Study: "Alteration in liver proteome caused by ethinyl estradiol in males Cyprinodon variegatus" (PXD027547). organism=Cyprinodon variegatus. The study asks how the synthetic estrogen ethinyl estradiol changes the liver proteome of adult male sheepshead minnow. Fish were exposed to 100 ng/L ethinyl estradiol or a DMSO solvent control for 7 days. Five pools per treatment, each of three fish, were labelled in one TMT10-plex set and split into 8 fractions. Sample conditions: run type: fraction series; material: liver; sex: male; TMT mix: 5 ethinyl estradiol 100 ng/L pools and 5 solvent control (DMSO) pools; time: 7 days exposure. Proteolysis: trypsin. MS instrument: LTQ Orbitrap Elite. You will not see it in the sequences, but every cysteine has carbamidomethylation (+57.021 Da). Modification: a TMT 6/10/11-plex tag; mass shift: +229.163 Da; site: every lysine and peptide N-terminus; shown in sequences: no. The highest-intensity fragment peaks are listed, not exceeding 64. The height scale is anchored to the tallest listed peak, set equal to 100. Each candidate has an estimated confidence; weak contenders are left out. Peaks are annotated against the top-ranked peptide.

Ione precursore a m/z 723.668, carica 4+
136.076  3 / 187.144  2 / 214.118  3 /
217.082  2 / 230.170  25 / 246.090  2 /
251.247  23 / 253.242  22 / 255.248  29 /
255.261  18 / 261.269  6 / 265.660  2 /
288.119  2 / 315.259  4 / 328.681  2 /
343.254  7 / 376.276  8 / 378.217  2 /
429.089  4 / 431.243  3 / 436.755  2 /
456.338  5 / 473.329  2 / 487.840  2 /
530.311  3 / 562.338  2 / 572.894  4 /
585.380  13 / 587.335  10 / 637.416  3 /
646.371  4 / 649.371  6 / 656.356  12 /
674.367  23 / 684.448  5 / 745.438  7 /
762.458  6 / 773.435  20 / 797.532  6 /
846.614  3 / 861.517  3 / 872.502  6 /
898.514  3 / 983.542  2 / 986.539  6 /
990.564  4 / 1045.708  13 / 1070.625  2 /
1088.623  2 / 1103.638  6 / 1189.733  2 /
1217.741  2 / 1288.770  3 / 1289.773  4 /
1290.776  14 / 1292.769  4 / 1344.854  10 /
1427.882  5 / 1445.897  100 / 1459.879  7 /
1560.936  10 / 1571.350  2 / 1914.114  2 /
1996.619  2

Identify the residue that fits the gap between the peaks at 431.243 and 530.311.
The gap equals 99.068 and corresponds to valine (V), which has a residue mass of 99.068.

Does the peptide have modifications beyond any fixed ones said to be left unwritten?
No, none to report.

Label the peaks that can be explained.
214.118 internal-GVG, 230.170 cleaved tag, 288.119 internal-TDA, 376.276 y1, 431.243 b3, 487.840 y4(2+), 530.311 b4, 572.894 y6(2+), 587.335 b5, 637.416 y7(2+), 646.371 a6, 656.356 b6-18, 674.367 b6, 745.438 a7, 773.435 b7, 846.614 y3, 872.502 b8, 986.539 b9, 1045.708 y5, 1344.854 y8, 1459.879 y9, 1560.936 y10

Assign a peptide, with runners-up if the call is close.
GSGVGSVVNMTLTDAEVAQLKK
Reliability: almost certain

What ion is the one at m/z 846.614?
That peak, m/z 846.614, is y3: the last 3 residues (LKK), charge 1+.

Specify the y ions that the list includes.
y1, y3, y4, y5, y6, y7, y8, y9 and y10.

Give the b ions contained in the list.
b3, b4, b5, b6, b7, b8 and b9.